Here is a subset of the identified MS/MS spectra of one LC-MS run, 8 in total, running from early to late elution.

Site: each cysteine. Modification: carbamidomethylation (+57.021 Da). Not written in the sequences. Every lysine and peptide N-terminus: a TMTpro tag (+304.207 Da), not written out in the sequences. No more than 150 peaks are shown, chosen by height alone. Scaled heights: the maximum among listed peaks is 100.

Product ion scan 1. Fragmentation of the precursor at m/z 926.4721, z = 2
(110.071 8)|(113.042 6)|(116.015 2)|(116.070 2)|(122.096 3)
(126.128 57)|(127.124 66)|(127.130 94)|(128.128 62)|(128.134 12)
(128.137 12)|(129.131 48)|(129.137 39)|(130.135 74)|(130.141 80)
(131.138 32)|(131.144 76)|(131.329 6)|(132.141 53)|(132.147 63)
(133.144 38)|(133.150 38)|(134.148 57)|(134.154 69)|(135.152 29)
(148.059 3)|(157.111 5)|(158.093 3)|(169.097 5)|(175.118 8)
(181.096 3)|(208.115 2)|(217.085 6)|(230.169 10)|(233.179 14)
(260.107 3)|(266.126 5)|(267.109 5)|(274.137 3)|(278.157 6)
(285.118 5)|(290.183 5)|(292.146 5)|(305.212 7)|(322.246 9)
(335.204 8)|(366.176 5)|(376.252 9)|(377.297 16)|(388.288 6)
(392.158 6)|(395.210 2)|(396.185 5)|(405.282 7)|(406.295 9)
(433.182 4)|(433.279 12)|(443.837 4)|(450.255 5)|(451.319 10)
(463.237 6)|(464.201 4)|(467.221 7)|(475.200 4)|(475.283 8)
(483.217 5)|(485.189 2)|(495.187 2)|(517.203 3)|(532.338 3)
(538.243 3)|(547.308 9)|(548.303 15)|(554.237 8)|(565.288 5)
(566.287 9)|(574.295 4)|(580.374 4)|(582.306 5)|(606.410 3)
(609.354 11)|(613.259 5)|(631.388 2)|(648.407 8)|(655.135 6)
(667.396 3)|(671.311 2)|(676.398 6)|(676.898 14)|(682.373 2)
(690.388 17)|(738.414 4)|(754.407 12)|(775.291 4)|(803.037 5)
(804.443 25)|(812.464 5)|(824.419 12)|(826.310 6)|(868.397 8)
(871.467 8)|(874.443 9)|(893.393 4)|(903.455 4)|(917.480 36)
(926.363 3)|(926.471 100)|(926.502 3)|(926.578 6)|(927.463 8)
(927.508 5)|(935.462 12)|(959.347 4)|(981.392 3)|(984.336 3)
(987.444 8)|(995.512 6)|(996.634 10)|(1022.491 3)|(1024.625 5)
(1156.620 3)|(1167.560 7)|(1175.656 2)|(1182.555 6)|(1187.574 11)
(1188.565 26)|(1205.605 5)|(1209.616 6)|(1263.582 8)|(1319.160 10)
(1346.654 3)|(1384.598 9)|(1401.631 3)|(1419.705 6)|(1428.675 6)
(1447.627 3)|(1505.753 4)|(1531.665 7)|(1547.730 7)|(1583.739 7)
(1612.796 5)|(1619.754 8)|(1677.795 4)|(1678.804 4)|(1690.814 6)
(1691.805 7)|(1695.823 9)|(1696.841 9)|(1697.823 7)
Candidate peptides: {"QDVCQSYSEK": "confident"}
Peak assignments:
reporter 126.13
reporter 127.12
reporter 127.13
reporter 128.13
reporter 128.13
reporter 128.14
reporter 129.13
reporter 129.14
reporter 130.14
reporter 130.14
reporter 131.14
reporter 131.14
reporter 132.14
reporter 132.15
reporter 133.14
reporter 133.15
reporter 134.15
reporter 134.15
reporter 135.15
a1 405.28
b1 433.28
y1 451.32
int(VCQS) 475.20
b2 548.30
y2 580.37
y3 667.40
y4-18 812.46
y5 917.48
b5 935.46
b6 1022.49
b7-18 1167.56
y7-18 1187.57
y7-17 1188.57
y7 1205.61
b9-17 1384.60
b9 1401.63
y9 1419.71

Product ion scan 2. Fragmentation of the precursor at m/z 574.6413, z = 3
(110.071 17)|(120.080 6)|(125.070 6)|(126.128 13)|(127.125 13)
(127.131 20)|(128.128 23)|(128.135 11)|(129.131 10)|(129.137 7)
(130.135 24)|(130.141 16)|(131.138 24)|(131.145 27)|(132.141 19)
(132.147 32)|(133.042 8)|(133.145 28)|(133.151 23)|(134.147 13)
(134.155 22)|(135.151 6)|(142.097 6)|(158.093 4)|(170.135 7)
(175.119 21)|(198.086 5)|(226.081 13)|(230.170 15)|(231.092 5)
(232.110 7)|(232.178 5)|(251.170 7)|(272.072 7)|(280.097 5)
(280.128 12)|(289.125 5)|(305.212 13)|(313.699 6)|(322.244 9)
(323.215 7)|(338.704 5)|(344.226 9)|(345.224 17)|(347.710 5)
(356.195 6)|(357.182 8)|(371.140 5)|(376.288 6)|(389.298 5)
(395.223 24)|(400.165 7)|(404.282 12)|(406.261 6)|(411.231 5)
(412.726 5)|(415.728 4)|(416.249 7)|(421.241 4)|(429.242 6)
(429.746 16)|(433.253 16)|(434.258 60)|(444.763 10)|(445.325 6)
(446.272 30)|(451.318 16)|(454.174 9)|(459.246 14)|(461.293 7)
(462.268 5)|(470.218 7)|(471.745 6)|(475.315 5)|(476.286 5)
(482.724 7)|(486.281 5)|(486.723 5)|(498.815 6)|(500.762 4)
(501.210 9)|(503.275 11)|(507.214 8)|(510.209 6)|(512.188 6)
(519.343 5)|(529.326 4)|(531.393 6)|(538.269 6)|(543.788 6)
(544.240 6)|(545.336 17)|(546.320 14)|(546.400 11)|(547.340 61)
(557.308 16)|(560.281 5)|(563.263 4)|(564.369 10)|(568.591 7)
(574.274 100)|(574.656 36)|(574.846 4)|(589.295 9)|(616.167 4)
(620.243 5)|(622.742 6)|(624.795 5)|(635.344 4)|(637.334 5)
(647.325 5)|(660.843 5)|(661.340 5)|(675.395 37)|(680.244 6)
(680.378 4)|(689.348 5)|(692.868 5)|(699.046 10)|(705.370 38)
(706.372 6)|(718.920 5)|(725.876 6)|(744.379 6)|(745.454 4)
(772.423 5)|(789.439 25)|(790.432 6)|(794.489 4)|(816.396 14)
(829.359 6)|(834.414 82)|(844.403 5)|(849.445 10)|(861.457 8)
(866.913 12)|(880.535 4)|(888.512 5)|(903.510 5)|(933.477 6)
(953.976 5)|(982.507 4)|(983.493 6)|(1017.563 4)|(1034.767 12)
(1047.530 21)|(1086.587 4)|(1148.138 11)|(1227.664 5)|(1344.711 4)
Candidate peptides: {"ELQNVECVTAVR": "confident"}
Peak assignments:
reporter 126.13
reporter 127.13
reporter 127.13
reporter 128.13
reporter 128.14
reporter 129.13
reporter 129.14
reporter 130.14
reporter 130.14
reporter 131.14
reporter 131.15
reporter 132.14
reporter 132.15
imm. C(cam) 133.04
reporter 133.15
reporter 133.15
reporter 134.15
reporter 134.16
reporter 135.15
y1-17 158.09
y1 175.12
cleaved tag 305.21
y3 345.22
int(LQN) 356.20
a1 406.26
y4-17 429.24
b1 434.26
y4 446.27
a2 519.34
b2-18 529.33
y5 545.34
b2 547.34
b3 675.40
y6 705.37
y6 iso1 706.37
b4-17 772.42
b4 789.44
y7-18 816.40
y7 834.41
p^2+ 861.46
b5 888.51
y8 933.48
b6 1017.56
y9 1047.53

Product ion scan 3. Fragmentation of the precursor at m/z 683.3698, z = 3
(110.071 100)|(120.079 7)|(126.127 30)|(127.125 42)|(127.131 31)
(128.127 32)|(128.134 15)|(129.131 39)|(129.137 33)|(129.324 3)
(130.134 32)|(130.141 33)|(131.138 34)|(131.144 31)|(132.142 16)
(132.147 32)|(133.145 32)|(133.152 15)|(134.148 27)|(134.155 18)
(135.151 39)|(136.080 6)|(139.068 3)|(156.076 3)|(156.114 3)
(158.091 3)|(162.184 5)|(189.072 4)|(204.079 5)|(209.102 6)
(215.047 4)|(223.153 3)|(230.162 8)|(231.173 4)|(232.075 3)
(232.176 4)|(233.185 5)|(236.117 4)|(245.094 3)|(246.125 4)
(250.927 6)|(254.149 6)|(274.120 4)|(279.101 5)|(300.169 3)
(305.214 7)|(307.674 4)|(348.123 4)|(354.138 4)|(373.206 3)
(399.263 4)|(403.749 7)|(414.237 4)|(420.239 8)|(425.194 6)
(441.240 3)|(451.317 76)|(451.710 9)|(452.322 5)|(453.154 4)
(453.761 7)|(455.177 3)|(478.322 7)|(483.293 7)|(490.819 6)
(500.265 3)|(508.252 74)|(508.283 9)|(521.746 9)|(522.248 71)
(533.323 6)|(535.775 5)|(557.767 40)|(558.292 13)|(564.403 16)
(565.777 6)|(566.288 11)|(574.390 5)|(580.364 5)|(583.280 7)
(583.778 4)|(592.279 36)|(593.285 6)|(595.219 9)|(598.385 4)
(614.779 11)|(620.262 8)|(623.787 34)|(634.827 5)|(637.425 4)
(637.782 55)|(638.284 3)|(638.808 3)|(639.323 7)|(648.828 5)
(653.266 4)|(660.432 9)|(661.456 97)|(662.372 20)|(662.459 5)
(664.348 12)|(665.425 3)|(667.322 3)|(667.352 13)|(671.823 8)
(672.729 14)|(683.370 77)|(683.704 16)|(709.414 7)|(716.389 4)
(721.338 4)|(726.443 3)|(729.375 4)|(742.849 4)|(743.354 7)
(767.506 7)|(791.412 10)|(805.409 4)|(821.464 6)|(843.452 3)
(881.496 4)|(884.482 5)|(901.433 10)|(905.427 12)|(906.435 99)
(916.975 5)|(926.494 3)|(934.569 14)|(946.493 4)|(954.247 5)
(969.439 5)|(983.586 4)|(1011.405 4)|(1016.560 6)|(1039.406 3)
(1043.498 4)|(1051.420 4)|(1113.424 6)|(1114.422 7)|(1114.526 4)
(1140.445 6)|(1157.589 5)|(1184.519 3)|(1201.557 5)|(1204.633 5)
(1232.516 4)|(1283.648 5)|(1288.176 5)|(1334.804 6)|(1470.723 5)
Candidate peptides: {"DLEEDHACIPIK": "confident"}
Peak assignments:
imm. H 110.07
reporter 126.13
reporter 127.13
reporter 127.13
reporter 128.13
reporter 128.13
reporter 129.13
reporter 129.14
reporter 130.13
reporter 130.14
reporter 131.14
reporter 131.14
reporter 132.14
reporter 132.15
reporter 133.15
reporter 133.15
reporter 134.15
reporter 134.16
reporter 135.15
int(AC-28) 204.08
int(HA) 209.10
int(AC) 232.08
int(CI-28) 246.13
int(CI) 274.12
cleaved tag 305.21
b1 420.24
y1 451.32
y1 iso1 452.32
b6^2+ 522.25
b2 533.32
b7^2+ 557.77
y2 564.40
b8^2+ 637.78
b8^2+ iso1 638.28
y3 661.46
b3 662.37
y3 iso1 662.46
p^3+ 683.37
p^3+ iso1 683.70
b10^2+ 742.85
b10^2+ iso1 743.35
b4 791.41
b5 906.44
y5 934.57
b6 1043.50
b7 1114.53

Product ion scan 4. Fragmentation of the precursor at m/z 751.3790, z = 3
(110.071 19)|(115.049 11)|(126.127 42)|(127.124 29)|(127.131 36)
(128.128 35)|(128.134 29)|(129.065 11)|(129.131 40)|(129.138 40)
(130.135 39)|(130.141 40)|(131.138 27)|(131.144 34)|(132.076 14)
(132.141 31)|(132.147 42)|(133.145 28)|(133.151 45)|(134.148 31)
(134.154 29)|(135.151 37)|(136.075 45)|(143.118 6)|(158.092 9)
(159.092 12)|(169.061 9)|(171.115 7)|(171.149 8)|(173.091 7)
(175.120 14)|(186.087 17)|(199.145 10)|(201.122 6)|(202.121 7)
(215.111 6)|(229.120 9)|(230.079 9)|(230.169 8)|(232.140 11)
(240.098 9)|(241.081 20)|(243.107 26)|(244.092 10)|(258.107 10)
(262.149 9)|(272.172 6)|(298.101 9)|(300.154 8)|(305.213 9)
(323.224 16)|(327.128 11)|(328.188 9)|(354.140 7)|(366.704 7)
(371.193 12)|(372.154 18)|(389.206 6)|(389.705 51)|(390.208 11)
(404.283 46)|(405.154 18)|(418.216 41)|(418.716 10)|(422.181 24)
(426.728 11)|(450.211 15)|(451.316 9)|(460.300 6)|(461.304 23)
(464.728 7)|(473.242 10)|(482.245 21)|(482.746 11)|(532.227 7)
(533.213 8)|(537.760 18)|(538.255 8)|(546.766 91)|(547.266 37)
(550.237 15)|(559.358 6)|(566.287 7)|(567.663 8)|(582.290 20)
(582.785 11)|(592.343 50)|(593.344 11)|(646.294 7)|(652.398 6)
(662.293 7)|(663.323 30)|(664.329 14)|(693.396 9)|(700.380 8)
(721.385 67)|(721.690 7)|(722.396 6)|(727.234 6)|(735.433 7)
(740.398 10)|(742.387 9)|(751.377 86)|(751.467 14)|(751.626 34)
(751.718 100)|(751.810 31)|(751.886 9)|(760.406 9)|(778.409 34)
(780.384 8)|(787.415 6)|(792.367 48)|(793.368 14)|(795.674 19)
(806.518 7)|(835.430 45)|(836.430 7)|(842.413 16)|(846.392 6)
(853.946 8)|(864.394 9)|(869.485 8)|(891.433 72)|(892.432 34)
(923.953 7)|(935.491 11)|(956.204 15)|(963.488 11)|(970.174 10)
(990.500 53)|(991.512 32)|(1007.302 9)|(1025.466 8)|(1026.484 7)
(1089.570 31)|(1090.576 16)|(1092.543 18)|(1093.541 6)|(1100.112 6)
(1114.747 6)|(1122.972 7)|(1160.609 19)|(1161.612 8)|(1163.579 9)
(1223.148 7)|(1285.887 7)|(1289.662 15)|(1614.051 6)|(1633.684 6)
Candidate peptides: {"VGMEGGQEAVVVELQCSR": "confident"}
Peak assignments:
int(GG) 115.05
reporter 126.13
reporter 127.12
reporter 127.13
reporter 128.13
reporter 128.13
reporter 129.13
reporter 129.14
reporter 130.14
reporter 130.14
reporter 131.14
reporter 131.14
reporter 132.14
reporter 132.15
reporter 133.15
reporter 133.15
reporter 134.15
reporter 134.15
reporter 135.15
y1-17 158.09
int(VV-28) 171.15
y1 175.12
int(GQ) 186.09
int(VV) 199.15
int(VE-28) 201.12
int(VE) 229.12
int(QE-18) 240.10
int(GGQ) 243.11
int(EGG) 244.09
int(QE) 258.11
y2 262.15
int(EAV) 300.15
cleaved tag 305.21
int(VVE) 328.19
int(ELQ) 371.19
int(EGGQ) 372.15
b1 404.28
y3-17 405.15
y3 422.18
b2 461.30
y4-18 532.23
y4-17 533.21
y4 550.24
b3 592.34
b3 iso1 593.34
y5-17 646.29
y5 663.32
y5 iso1 664.33
a4 693.40
b4 721.39
p^3+ 751.38
p^3+ iso1 751.72
b5 778.41
y6 792.37
y6 iso1 793.37
b6 835.43
b6 iso1 836.43
y7 891.43
y7 iso1 892.43
a7 935.49
b7 963.49
y8 990.50
y9 1089.57
y9 iso1 1090.58
y10 1160.61
y10 iso1 1161.61
b9 1163.58
y11 1289.66

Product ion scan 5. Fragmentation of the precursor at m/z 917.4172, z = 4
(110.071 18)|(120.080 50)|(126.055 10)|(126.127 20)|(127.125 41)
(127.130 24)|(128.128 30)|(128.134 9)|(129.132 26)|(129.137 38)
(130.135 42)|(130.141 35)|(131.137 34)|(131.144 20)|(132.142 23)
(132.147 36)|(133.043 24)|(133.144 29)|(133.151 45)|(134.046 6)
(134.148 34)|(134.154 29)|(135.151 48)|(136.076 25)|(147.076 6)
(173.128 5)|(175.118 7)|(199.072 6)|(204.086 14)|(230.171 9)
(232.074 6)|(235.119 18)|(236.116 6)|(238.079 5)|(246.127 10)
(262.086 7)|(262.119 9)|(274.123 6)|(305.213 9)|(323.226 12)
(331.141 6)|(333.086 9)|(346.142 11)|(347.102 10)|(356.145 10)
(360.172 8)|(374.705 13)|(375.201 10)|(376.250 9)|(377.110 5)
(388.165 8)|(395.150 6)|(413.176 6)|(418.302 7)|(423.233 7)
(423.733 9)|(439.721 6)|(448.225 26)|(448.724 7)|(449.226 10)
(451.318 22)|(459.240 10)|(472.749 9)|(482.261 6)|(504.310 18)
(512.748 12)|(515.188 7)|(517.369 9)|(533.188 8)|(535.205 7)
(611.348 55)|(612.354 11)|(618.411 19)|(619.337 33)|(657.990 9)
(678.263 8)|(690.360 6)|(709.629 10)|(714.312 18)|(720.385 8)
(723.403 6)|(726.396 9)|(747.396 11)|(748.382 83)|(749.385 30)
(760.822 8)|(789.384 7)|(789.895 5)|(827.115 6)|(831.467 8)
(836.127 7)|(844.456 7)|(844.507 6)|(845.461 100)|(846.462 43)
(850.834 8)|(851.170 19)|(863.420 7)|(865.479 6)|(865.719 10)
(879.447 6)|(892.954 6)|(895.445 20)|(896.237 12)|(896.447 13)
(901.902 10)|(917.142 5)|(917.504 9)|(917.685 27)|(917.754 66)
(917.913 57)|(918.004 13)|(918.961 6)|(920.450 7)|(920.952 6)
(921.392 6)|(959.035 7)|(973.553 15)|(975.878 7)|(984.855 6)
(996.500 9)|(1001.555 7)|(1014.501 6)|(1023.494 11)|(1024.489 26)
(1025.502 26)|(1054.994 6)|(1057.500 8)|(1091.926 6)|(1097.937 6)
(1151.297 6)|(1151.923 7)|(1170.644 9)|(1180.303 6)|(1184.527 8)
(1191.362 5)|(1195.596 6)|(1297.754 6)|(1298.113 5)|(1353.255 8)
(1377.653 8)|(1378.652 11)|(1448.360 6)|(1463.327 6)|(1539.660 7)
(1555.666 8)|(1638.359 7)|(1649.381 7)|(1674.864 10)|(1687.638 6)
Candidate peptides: {"AQDEFECANGECINFSLTCDGVPHCK": "confident"}
Peak assignments:
imm. H 110.07
imm. F 120.08
reporter 126.13
reporter 127.13
reporter 127.13
reporter 128.13
reporter 128.13
reporter 129.13
reporter 129.14
reporter 130.14
reporter 130.14
reporter 131.14
reporter 131.14
reporter 132.14
reporter 132.15
imm. C(cam) 133.04
reporter 133.14
reporter 133.15
imm. C(cam) iso1 134.05
reporter 134.15
reporter 134.15
reporter 135.15
cleaved tag 305.21
int(CDG) 333.09
int(GEC) 347.10
y3^2+ 374.71
int(INF) 375.20
b1 376.25
int(TCD) 377.11
int(CIN) 388.17
int(PHC) 395.15
y4^2+ 423.23
y1 451.32
b2 504.31
y2 611.35
y2 iso1 612.35
b3 619.34
a4 720.39
b4 748.38
b4 iso1 749.39
y11^2+ 789.38
y4 845.46
y4 iso1 846.46
b5 895.45
b5 iso1 896.45
y6 1001.56
b6 1024.49
b7 1184.53
y9 1377.65
y9 iso1 1378.65
b11 1555.67

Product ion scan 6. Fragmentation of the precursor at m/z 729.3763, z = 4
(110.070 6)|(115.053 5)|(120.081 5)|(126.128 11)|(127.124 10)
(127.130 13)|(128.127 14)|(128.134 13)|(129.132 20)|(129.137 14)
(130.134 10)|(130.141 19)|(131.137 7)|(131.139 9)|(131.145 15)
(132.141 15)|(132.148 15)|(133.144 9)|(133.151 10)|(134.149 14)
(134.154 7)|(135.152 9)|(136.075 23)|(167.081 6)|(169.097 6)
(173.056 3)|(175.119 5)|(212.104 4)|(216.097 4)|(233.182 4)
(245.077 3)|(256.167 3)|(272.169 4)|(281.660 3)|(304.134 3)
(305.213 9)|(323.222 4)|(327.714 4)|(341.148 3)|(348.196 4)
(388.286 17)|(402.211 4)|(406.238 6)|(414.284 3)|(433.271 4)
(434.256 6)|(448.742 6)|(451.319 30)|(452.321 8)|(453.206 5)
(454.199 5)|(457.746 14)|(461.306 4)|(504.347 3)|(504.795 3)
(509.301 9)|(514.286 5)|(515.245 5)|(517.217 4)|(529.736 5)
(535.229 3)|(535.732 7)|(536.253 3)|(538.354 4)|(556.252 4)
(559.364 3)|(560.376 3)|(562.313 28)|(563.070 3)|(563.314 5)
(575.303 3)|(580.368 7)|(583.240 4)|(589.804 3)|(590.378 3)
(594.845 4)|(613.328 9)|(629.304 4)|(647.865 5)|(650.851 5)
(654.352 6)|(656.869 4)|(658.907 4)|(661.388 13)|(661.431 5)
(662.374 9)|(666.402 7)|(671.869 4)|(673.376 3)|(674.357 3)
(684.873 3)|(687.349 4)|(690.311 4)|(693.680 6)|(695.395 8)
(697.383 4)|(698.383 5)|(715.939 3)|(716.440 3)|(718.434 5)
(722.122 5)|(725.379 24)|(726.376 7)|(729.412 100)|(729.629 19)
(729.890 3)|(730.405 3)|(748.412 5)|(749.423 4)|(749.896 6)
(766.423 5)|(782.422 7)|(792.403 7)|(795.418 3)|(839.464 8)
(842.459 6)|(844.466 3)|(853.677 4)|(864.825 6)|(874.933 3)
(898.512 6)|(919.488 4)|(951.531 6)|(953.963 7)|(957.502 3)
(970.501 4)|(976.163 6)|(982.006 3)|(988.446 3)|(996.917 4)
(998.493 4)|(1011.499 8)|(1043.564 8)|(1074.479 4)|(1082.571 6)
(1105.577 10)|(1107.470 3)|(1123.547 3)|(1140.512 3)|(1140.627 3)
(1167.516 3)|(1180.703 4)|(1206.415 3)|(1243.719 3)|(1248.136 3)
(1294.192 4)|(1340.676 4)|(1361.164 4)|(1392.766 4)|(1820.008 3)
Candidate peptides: {"EQYIPNEEFLHSDLLEDSK": "probable"}
Peak assignments:
imm. H 110.07
imm. F 120.08
reporter 126.13
reporter 127.12
reporter 127.13
reporter 128.13
reporter 128.13
reporter 129.13
reporter 129.14
reporter 130.13
reporter 130.14
reporter 131.14
reporter 131.14
reporter 131.15
reporter 132.14
reporter 132.15
reporter 133.14
reporter 133.15
reporter 134.15
reporter 134.15
reporter 135.15
imm. Y 136.08
cleaved tag 305.21
int(PNE) 341.15
b1 434.26
y1 451.32
y1 iso1 452.32
int(LHSD) 453.21
y6^2+ 504.80
y2 538.35
b2 562.31
b2 iso1 563.31
y9^2+ 674.36
a3 697.38
b3 725.38
b3 iso1 726.38
y4 782.42
b13^2+ 953.96

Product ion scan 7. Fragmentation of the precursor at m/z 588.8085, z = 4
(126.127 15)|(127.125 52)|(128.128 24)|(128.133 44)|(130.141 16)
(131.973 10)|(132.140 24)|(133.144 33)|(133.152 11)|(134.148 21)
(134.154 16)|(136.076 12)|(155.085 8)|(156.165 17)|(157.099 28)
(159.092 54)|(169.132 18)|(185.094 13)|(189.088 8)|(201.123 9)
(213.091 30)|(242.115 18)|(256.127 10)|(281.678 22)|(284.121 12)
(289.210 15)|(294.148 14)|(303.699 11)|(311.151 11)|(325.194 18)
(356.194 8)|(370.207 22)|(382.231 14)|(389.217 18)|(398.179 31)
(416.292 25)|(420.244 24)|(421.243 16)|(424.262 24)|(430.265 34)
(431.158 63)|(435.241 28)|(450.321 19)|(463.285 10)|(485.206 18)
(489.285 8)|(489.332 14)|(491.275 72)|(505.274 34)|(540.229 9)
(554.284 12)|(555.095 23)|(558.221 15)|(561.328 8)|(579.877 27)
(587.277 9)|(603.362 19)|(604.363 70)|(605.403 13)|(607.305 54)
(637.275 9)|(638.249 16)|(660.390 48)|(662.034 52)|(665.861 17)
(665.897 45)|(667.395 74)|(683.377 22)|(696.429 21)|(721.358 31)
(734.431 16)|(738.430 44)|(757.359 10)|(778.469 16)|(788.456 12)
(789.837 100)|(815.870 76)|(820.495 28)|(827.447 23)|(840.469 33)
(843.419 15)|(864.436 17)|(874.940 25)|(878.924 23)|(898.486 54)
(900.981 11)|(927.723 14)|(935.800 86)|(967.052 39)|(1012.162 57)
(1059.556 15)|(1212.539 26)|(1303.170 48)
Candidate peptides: {"DALPSPGEWEDLASEK": "probable"}
Peak assignments:
reporter 126.13
reporter 127.13
reporter 128.13
reporter 128.13
reporter 130.14
reporter 132.14
reporter 133.14
reporter 133.15
reporter 134.15
reporter 134.15
imm. W 159.09
y2-18^2+ 281.68
y3-18^2+ 325.19
b1 420.24
a2 463.29
b2 491.28
b3 604.36
y3 667.40
y4 738.43
b5 788.46
y13^2+ 874.94

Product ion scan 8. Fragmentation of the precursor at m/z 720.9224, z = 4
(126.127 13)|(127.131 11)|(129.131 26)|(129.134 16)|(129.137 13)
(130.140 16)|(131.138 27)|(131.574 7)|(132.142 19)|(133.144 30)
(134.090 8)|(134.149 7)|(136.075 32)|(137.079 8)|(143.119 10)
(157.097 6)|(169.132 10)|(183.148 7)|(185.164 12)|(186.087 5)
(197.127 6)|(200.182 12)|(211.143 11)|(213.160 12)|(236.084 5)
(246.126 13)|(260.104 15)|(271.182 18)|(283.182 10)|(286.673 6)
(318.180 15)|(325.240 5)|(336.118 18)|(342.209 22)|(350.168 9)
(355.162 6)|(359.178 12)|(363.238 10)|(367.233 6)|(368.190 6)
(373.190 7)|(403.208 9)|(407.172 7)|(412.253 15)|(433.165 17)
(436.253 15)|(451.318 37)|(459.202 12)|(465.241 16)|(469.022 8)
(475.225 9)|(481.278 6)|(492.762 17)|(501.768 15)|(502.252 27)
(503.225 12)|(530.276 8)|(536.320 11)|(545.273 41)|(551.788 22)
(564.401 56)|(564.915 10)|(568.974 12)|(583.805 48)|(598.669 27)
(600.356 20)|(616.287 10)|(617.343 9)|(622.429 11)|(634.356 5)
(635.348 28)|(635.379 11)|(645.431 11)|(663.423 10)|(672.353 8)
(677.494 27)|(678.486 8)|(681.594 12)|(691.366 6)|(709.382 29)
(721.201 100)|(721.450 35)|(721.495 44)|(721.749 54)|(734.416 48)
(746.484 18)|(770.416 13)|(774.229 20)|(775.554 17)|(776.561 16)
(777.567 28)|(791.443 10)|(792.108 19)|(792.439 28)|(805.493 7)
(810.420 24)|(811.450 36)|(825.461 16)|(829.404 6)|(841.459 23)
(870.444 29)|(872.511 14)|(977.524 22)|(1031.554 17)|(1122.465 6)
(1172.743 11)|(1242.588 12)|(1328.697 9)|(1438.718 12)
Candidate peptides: {"CVAVGPGGYAVVVCIGQIVLLK": "probable"}
Peak assignments:
reporter 126.13
reporter 127.13
reporter 129.13
reporter 129.13
reporter 129.14
reporter 130.14
reporter 131.14
reporter 132.14
reporter 133.14
reporter 134.15
imm. Y 136.08
imm. Y iso1 137.08
y1 451.32
b1 465.24
a2 536.32
y2 564.40
b3-18 617.34
b3 635.35
b4 734.42
b5 791.44

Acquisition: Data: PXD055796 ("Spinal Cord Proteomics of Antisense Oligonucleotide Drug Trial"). The origin of the sample is Homo sapiens. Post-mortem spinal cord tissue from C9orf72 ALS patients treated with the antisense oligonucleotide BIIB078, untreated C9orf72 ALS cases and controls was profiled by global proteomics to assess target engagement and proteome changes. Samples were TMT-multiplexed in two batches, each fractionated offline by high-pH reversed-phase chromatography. Recorded for this sample: run type: fraction series; material: spinal cord tissue; extract: high-pH reversed-phase peptide fraction; fraction: 57. Digestion was done with trypsin. Instrument and fragmentation method: Orbitrap Astral, HCD.